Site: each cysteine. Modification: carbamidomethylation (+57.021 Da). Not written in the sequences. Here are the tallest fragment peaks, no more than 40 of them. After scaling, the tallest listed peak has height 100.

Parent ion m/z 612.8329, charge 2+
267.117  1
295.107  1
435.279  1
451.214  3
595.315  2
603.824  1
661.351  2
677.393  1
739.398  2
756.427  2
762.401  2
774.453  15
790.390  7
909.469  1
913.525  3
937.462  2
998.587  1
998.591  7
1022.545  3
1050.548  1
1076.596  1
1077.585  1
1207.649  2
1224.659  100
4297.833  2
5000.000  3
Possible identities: {"MYRPIEFLR": 0.65, "MYRPIEFIR": 0.35}
Observed mass: 1223.651 Da
Assignments (top candidate): a2 at 267.117, b2 at 295.107, y3 at 435.279, b3 at 451.214, prec-H2O²⁺ at 603.824, b5 at 661.351, y5 at 677.393, a6 at 762.401, y6 at 774.453, b6 at 790.390, a7 at 909.469, y7-NH3 at 913.525, b7 at 937.462, b8 at 1050.548, y8-NH3 at 1076.596, prec at 1224.659

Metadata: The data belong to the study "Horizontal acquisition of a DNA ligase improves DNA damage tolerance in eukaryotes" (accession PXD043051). Sample: Adineta vaga. Sample conditions: material: whole animal soluble protein extract. Proteins were cut into peptides with trypsin. Run on timsTOF Pro.